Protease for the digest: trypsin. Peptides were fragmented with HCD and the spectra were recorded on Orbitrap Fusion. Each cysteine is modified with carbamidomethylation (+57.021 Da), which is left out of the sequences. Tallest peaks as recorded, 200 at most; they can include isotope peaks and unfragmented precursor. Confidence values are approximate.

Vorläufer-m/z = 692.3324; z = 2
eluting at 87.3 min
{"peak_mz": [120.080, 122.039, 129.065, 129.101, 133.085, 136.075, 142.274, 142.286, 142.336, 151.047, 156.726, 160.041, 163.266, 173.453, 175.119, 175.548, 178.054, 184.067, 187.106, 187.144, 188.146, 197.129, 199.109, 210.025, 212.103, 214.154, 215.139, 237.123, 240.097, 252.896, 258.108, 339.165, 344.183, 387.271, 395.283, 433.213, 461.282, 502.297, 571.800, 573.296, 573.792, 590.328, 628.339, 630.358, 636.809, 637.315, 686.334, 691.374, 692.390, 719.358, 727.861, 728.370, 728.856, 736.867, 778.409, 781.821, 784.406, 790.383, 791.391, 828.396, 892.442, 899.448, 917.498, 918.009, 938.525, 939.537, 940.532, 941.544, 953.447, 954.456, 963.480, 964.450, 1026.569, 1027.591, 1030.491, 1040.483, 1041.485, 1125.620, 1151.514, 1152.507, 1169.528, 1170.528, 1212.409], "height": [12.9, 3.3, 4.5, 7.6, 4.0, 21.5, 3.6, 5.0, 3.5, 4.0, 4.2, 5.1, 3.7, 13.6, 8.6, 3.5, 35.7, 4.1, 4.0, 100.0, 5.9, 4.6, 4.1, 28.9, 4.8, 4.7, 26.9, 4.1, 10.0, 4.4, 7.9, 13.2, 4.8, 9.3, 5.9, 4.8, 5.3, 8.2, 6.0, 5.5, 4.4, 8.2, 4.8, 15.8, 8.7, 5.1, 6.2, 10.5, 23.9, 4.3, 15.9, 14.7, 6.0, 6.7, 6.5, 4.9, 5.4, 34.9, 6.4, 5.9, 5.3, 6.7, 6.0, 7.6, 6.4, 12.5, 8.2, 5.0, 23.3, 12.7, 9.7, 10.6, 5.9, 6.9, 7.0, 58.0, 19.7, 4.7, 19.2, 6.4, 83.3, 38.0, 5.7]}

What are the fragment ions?
187.144 a2
1169.528 y9
1040.483 y8
1170.528 y9 iso1
790.383 y6
215.139 b2
953.447 y7
136.075 imm. Y
1041.485 y8 iso1
1151.514 y9-18
630.358 y5
954.456 y7 iso1
387.271 y3
175.119 y1
502.297 y4
1152.507 y9-18 iso1
791.391 y6 iso1
188.146 a2 iso1
344.183 b3
197.129 b2-18

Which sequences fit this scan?
TIESYCQDVLR (confidence 99%)

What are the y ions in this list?
y1, y3, y4, y5, y6, y7, y8 and y9.